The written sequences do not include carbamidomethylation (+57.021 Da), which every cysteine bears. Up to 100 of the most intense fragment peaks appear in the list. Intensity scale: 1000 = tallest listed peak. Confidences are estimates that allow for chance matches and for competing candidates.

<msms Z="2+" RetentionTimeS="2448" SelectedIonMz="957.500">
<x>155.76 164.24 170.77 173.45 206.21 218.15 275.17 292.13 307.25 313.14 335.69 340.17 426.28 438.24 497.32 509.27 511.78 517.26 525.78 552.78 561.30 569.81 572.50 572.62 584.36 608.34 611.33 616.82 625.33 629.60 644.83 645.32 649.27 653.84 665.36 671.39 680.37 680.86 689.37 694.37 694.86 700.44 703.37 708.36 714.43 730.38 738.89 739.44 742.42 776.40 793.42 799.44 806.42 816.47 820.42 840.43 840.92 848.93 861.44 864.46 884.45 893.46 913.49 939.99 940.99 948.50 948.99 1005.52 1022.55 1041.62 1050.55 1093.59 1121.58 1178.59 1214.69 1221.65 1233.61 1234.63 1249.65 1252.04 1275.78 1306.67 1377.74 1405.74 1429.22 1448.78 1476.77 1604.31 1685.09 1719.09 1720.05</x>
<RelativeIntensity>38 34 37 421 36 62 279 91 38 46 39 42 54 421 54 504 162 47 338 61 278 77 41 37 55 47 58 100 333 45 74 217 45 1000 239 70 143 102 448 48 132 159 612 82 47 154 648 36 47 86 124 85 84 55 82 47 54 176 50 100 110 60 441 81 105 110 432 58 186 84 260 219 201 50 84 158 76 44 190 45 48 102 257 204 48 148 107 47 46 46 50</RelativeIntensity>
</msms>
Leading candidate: RGVIASSAGNHAQGVAYGAK
Match probability: 99%
PTMs: none; Formula: C81H132N28O26; Theoretical neutral mass: 1912.9868 Da; Bonds covered: 16 of 19; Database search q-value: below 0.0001; Source protein: threonine ammonia-lyase (ilvA, D5RDB3); Organism: Fusobacterium nucleatum; Order not fixed by the main ion series: R1-I4
Interpreted peaks: y2 = 218.15; y3 = 275.17; internal AYG = 292.13; b4 = 426.28; y4 = 438.24; b5 = 497.32; y5 = 509.27; b11-NH3^2 = 517.26; b11^2 = 525.78; b12-NH3^2 = 552.78; b12^2 = 561.30; b6 = 584.36; y6 = 608.34; b13-NH3^2 = 616.82; b13^2 = 625.33; b14-H2O^2 = 644.83; b14-NH3^2 = 645.32; b14^2 = 653.84; y7 = 665.36; b7 = 671.39; b15-H2O^2 = 694.37; b15-NH3^2 = 694.86; b15^2 = 703.37; a8 = 714.43; b16-NH3^2 = 730.38; b16^2 = 738.89; b8 = 742.42; y8-NH3 = 776.40; y8 = 793.42; b9 = 799.44; b17^2 = 820.42; b18-NH3^2 = 840.43; b18^2 = 848.93; y9 = 864.46; b19^2 = 884.45; b10 = 913.49; parent-H2O^2 = 948.50; parent-NH3^2 = 948.99; a11 = 1022.55; b11 = 1050.55; a12 = 1093.59; b12 = 1121.58; a13 = 1221.65; b13 = 1249.65; b14 = 1306.67; a15 = 1377.74; b15 = 1405.74; a16 = 1448.78; b16 = 1476.77

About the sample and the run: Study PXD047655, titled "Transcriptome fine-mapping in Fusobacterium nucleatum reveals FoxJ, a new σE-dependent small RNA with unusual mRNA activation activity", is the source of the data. Species sampled: Fusobacterium nucleatum subsp. nucleatum ATCC 23726. Protease: trypsin. The measurements used Orbitrap Fusion as the mass spectrometer and HCD for fragmentation.